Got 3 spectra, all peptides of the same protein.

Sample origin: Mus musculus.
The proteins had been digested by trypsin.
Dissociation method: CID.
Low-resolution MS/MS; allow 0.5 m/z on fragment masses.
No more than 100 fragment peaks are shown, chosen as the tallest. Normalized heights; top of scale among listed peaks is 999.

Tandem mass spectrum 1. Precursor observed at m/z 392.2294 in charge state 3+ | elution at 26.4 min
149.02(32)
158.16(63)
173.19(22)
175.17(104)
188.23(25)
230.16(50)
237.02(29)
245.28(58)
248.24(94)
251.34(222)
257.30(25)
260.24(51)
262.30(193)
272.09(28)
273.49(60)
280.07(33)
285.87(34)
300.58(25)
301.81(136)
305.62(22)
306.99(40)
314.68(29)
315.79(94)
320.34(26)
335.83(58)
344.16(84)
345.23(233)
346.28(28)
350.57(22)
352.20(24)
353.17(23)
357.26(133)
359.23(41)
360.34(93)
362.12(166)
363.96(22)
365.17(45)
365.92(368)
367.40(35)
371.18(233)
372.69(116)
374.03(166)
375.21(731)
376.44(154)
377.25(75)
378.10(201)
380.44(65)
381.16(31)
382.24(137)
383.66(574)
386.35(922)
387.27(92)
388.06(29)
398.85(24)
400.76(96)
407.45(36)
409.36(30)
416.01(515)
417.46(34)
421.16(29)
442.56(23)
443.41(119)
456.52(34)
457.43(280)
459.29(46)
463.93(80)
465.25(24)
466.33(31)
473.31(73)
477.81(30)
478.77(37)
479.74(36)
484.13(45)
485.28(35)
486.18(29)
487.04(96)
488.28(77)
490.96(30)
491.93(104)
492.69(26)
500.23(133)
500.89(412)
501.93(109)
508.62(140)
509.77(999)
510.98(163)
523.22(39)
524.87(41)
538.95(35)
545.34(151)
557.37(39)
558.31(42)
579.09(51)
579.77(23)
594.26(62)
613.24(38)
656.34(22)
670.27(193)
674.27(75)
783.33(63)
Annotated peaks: 175.17 y1 | 262.30 y2 | 375.21 y3 | 545.34 y5 | 416.01 y7^2+ | 345.23 b1 | 251.34 b2^2+ | 315.79 b3^2+ | 344.16 b4^2+ | 400.76 b5^2+ | 457.43 b6^2+ | 500.89 b7^2+ | 357.26 y3-H2O | 491.93 b7-H2O^2+ | 473.31 a2 | 386.35 prec-H2O^3+
Possible peptides:
1. [+229.1629]-DREGLISR	very high, 99%

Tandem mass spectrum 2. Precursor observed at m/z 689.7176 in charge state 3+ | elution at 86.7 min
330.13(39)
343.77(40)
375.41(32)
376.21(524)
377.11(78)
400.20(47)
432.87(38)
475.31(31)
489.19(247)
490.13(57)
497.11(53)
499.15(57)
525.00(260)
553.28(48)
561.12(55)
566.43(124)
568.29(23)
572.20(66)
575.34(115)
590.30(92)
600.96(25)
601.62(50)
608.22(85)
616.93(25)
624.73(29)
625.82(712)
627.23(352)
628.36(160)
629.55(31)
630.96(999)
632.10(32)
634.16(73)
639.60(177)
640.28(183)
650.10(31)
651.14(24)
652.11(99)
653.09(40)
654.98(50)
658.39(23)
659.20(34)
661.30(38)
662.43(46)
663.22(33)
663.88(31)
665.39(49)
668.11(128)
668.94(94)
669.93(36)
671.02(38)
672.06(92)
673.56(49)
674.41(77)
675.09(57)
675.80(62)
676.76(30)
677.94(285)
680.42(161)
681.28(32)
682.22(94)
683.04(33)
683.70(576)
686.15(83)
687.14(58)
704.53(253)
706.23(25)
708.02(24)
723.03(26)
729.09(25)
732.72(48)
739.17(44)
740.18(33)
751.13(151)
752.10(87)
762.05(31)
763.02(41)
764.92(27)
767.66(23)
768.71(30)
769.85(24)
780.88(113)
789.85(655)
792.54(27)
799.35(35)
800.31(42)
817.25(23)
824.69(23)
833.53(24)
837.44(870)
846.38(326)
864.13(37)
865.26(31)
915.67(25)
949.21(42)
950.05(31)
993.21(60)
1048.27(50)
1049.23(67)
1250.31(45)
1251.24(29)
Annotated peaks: 376.21 y1 | 489.19 y2 | 590.30 y3 | 704.53 y4 | 751.13 b4 | 625.82 b8^2+ | 682.22 b9^2+ | 789.85 b11^2+ | 846.38 b12^2+ | 780.88 b11-H2O^2+ | 837.44 b12-H2O^2+ | 683.70 prec-H2O^3+ | 377.11 y1 isotope | 490.13 y2 isotope | 752.10 b4 isotope
Possible peptides:
1. [+229.1629]-TYQELEQEINTLK[+229.1629]	very high, 99%

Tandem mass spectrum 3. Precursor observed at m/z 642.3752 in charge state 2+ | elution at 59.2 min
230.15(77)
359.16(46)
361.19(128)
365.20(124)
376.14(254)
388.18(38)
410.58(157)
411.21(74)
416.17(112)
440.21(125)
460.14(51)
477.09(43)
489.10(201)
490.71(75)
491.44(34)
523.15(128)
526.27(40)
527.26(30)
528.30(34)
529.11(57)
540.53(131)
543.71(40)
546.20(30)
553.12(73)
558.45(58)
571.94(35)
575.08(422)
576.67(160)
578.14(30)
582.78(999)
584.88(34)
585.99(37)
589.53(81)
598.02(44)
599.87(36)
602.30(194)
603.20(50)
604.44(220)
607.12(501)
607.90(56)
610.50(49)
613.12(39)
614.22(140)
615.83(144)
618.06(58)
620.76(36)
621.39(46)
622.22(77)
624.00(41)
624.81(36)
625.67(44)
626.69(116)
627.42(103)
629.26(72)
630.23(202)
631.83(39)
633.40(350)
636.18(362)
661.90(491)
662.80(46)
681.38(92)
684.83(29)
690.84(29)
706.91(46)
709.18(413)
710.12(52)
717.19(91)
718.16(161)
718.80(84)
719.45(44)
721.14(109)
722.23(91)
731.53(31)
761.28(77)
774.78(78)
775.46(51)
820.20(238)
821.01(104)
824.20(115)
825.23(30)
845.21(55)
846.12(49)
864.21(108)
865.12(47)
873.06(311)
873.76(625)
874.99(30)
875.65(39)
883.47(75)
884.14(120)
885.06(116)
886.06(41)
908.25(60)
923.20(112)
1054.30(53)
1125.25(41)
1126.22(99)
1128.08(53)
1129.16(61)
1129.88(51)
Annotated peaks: 376.14 y1 | 523.15 y2 | 622.22 y3 | 709.18 y4 | 824.20 y5 | 923.20 y6 | 361.19 b1 | 460.14 b2 | 575.08 b3 | 761.28 b5 | 908.25 b6 | 359.16 y1-NH3 | 633.40 prec-H2O^2+ | 710.12 y4 isotope | 825.23 y5 isotope
Possible peptides:
1. [+229.1629]-MVDSVFK[+229.1629]	very high, 98%

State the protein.
RAS guanyl-releasing protein 1 (Rasgrp1, Q9Z1S3).

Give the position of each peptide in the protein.
MVDSVFK (474-480), DREGLISR (512-519), TYQELEQEINTLK (745-757).

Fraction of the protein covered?
Of 795 residues, they cover 28 (4%).